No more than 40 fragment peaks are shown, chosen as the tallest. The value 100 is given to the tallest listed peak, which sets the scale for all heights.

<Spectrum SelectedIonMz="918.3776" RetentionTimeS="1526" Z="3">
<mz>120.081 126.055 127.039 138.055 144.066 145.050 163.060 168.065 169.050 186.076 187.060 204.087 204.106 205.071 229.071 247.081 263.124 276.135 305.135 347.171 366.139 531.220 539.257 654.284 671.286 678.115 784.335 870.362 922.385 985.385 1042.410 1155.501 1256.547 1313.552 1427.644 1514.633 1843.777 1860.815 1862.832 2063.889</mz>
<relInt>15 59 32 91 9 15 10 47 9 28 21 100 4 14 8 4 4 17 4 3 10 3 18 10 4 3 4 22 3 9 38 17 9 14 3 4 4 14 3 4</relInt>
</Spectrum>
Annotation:
539.26  y4
654.28  y5 +D
870.36  y7 +SE
985.39  y8 +D
1042.41  y9 +G
1155.50  y10 +L
1256.55  y11 +T
1313.55  y12 +G
1514.63  y14 +SN
276.14  b3 +GAF
347.17  b4 +A
784.34  y15-H2O^2
531.22  b6-NH3
138.06  ox HexNAc fragment
144.07  ox HexNAc fragment
168.07  ox HexNAc-2H2O
186.08  ox HexNAc-H2O
204.09  ox HexNAc
366.14  ox HexHexNAc
1860.82  Y0
2063.89  Y1
120.08  imm. F
Possible sequences:
1. GAFASN[+892.3172]GTLGDSEDSNYR (strong)
Mods: an N-glycan of composition HexNAc2Hex3 on N6 | Formula: C110H169N25O57 | Share of listed intensity explained: 71% | Bonds covered: 10 of 17 | Protein match: Glutaminase GtaA (AFUA_3G07030, Q4WWT9) | Order not shown by the fragments: G1-F3, S5-N6, S12-E13, S15-R18

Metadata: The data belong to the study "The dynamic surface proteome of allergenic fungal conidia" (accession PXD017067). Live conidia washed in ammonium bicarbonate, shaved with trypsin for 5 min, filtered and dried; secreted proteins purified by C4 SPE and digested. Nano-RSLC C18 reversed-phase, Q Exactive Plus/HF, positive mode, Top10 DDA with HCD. Sample conditions: material: resting conidia. Peptides were produced with trypsin as the protease.